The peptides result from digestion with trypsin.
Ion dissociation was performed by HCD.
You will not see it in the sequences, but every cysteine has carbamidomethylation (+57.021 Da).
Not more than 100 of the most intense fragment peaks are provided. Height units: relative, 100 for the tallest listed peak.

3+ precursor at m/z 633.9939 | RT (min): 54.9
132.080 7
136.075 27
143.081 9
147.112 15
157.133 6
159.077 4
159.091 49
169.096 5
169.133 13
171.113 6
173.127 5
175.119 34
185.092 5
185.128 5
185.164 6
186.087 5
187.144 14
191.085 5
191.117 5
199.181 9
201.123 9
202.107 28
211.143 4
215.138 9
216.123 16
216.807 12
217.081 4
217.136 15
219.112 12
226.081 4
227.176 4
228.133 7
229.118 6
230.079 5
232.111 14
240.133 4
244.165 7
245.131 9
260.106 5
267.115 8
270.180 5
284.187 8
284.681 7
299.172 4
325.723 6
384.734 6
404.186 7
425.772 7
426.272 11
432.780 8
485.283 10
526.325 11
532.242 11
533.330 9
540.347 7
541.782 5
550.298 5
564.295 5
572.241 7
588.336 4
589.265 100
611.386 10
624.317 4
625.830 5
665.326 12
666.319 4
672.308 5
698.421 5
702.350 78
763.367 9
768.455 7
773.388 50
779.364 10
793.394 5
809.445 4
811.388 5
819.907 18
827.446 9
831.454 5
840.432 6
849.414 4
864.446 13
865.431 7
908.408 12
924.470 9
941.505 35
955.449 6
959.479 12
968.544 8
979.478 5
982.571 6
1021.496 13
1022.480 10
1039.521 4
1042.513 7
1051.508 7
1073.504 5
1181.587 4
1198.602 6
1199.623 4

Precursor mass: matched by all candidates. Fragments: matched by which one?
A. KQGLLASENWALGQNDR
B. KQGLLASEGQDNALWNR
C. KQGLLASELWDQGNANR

Result: A, KQGLLASENWALGQNDR.

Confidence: 99%
Labelled peaks: 157.133 = internal LA-CO | 159.077 = internal AS | 159.091 = immonium W | 171.113 = internal GL | 175.119 = y1 | 185.128 = internal LA | 186.087 = internal QG | 199.181 = internal LL-CO | 217.081 = internal SE | 227.176 = internal LL | 240.133 = b2-NH3 | 299.172 = internal QGL | 404.186 = y3 | 532.242 = y4 | 540.347 = b5 | 564.295 = b10 2+ | 572.241 = y5-NH3 | 589.265 = y5 | 611.386 = b6 | 672.308 = y12-NH3 2+ | 698.421 = b7 | 702.350 = y6 | 773.388 = y7 | 809.445 = b8-H2O | 827.446 = b8 | 924.470 = b9-NH3 | 941.505 = b9 | 959.479 = y8 | 1073.504 = y9 | 1181.587 = b11-NH3 | 1198.602 = b11